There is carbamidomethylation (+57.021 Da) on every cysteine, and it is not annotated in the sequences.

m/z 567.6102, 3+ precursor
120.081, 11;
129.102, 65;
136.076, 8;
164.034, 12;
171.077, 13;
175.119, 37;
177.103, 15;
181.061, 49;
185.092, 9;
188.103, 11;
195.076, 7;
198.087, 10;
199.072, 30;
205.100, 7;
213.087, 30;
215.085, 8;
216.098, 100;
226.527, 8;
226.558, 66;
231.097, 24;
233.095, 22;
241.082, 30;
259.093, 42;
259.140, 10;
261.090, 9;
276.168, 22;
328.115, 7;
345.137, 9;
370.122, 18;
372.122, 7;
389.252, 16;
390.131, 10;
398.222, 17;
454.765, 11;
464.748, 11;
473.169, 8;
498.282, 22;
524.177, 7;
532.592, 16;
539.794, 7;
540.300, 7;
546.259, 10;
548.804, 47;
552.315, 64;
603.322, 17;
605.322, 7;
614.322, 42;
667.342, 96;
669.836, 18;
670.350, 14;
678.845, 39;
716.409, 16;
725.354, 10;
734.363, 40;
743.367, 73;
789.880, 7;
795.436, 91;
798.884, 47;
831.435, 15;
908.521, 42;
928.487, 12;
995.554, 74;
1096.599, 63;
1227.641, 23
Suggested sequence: SQEEMTSLKDYITR
Estimated probability: 0.99
PTMs: none | Chemical formula: C71H117N19O27S | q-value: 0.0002 | Precursor neutral mass: 1699.809 Da | Residues whose order the peaks leave open: S1-Q2
Peak identities: imm. Y (136.076), y1 (175.119), a2 (188.103), b2-H2O (198.087), b2-NH3 (199.072), int. MT-CO (205.100), int. MT-H2O (215.085), b2 (216.098), int. EE-CO (231.097), int. MT (233.095), int. EE-H2O (241.082), int. EE (259.093), y2-NH3 (259.140), int. EM (261.090), y2 (276.168), b3-NH3 (328.115), b3 (345.137), int. EEM-H2O (372.122), y3 (389.252), int. EEM (390.131), y6²⁺ (398.222), y7²⁺ (454.765), y8²⁺ (498.282), y9-H2O²⁺ (539.794), y9-H2O²⁺ isotope (540.300), y9²⁺ (548.804), y4 (552.315), y10-H2O²⁺ (605.322), y10²⁺ (614.322), y5 (667.342), y11-H2O²⁺ (669.836), y11²⁺ (678.845), y12-H2O²⁺ (734.363), y12²⁺ (743.367), y6 (795.436), y13-NH3²⁺ (798.884), y7 (908.521), y8 (995.554), y9 (1096.599), y10 (1227.641)
Likely interfering peptide: GFPDLSANGVR/2 at m/z 566.79, with y6 (603.322), y7 (716.409), y8 (831.435), y9 (928.487)

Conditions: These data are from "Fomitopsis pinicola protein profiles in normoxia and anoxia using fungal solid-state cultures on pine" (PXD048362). Sample organism: Fomitopsis pinicola. The protease used was trypsin. Data acquired on Orbitrap Exploris 480.